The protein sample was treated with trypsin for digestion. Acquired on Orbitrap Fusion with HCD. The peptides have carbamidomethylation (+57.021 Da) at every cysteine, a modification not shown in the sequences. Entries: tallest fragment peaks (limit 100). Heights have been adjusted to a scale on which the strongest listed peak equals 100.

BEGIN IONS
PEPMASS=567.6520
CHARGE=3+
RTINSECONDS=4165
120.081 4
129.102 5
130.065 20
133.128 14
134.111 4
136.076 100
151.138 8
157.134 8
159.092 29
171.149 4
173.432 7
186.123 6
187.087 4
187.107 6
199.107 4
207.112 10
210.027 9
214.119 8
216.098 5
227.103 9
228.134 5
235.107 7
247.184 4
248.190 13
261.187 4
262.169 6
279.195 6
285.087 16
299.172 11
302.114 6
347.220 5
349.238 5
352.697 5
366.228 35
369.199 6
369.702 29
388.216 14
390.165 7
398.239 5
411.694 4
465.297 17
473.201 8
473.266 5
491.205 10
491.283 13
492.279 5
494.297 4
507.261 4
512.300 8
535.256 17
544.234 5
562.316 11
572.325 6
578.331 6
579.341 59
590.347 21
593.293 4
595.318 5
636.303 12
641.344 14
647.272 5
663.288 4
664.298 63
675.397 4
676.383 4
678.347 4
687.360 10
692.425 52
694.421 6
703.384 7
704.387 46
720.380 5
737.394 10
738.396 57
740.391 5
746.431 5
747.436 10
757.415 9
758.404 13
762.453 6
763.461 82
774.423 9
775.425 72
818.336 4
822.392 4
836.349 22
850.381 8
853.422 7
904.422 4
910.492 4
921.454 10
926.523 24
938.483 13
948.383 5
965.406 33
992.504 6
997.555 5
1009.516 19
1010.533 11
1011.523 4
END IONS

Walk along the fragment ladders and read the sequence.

Precursor: m/z 567.6520; charge: 3+; neutral mass: 1699.934 Da.

y ladder (C-terminus first), start = water + proton (19.018):
y1 151.138: +132.120 = K(+4.03)
y2 279.195: +128.057 = Q
y3 366.228: +87.033 = S
y4 465.297: +99.069 = V
y5 579.341: +114.044 = N
y6 692.425: +113.084 = L/I
y7 763.461: +71.036 = A
y8 926.523: +163.062 = Y
y9 997.555: +71.032 = A
Beyond the last y ion, up to the whole peptide (MH+): 703.39 = a gap that this step does not resolve

b series (read from the N-terminus; start 1.007, a proton):
b ion 347.220: +346.213 = a gap that this step does not resolve
b ion 590.347: +243.127 = a mass that would fit D + K, or R + S
b ion 704.387: +114.040 = N
b ion 775.425: +71.038 = A
b ion 938.483: +163.058 = Y
b ion 1009.516: +71.033 = A

Putting the steps together: [346.213 Da][243.127 Da]NAYALNVSQK[Label:2H(4)]. This is not a full sequence. L stands for leucine or isoleucine, which have the same mass.

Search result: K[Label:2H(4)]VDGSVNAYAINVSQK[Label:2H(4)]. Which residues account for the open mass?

Gap 346.213 -> K[Label:2H(4)]VD (346.215)
Gap 243.127 -> GSV (243.122)
Total: 1699.934 Da calculated, 1699.934 Da from the precursor.

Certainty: 0.99
Peak labels: 136.076 -> imm Y; 763.461 -> y7+; 775.425 -> b8+; 579.341 -> y5+; 692.425 -> y6+; 704.387 -> b7+; 366.228 -> y3+; 926.523 -> y8+; 590.347 -> b6+; 1009.516 -> b10+; 465.297 -> y4+; 133.128 -> y1-H2O+; 388.216 -> b8++; 938.483 -> b9+; 758.404 -> b8-NH3+; 562.316 -> y5-NH3+; 299.172 -> int AIN; 687.360 -> b7-NH3+; 921.454 -> b9-NH3+; 207.112 -> int AY-CO; 757.415 -> b8-H2O+; 214.119 -> int VN; 151.138 -> y1+; 235.107 -> int AY; 992.504 -> b10-NH3+; 262.169 -> y2-NH3+; 187.107 -> int SV; 279.195 -> y2+; 186.123 -> int VN-CO; 398.239 -> int AINV; 997.555 -> y9+; 746.431 -> y7-NH3+; 228.134 -> int IN; 216.098 -> int SQ; 352.697 -> b7++; 473.266 -> b5-H2O+; 347.220 -> b3+; 134.111 -> y1-NH3+; 910.492 -> a9+; 261.187 -> y2-H2O+; 675.397 -> y6-NH3+